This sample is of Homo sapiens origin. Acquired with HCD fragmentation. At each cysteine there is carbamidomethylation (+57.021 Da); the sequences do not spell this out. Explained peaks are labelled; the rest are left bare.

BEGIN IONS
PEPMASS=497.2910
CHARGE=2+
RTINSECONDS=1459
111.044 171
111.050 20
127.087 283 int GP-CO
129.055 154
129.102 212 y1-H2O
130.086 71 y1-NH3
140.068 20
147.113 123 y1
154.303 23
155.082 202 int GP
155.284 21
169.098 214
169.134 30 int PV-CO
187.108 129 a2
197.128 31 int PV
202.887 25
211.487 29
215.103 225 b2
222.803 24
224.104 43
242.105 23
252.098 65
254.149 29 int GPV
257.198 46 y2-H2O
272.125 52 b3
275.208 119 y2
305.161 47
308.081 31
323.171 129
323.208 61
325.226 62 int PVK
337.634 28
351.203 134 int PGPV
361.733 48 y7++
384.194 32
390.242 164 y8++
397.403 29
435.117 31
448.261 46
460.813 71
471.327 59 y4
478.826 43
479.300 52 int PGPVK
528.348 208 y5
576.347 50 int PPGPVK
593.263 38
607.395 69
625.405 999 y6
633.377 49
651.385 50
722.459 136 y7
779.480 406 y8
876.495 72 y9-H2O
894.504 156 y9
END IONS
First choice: VDGPPGPVKK
Conf.: confident, 99%
Mods: none | Formula: C45H76N12O13 | Monoisotopic mass: 992.5655 Da | Bond coverage: 8 of 9 | From protein: Rac GTPase-activating protein 1 (RACGAP1, Q9H0H5) | Species: Homo sapiens